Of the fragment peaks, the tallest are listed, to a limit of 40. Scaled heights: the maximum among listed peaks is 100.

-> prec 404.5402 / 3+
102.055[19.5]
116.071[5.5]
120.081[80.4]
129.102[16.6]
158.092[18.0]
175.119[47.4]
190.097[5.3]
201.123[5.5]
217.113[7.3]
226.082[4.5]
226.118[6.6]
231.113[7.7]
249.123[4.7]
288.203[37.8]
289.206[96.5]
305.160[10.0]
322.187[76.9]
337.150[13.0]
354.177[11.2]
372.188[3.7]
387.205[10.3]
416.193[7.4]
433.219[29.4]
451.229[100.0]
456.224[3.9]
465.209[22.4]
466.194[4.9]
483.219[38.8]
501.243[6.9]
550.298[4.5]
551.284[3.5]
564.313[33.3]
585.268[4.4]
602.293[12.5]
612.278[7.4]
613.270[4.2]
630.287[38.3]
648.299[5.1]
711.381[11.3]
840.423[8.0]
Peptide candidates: {"ENKEFLEFR": "confident"}
Molecular formula: C55H82N14O17; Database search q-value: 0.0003; Protein match: Protein NipSnap homolog 2 (NIPSNAP2, O75323); Species: Homo sapiens; Observed mass: 1210.599 Da; Residues whose order the peaks leave open: E1-K3
Fragment assignments: {"y1 +R": 175.12, "y2 +F": 322.19, "y3 +E": 451.23, "y3^2+": 226.12, "y4 +L": 564.31, "y5 +F": 711.38, "y6 +E": 840.42, "b3 +ENK": 372.19, "b5 +EF": 648.30, "y1-NH3": 158.09, "y2-NH3": 305.16, "y3-H2O": 433.22, "y3-H2O^2+": 217.11, "b2-H2O": 226.08, "b3-H2O": 354.18, "b4-H2O": 483.22, "b5-H2O": 630.29, "a1": 102.06, "imm(F)": 120.08}

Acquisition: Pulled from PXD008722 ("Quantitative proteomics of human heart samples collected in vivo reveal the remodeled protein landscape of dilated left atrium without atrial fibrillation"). Organism(s): Homo sapiens. Conditions of this sample: material: right atrium biopsy; clinical group: mitral valve regurgitation; fraction: 1. Digestion was done with trypsin. MS2 spectra: HCD, acquired on Q Exactive.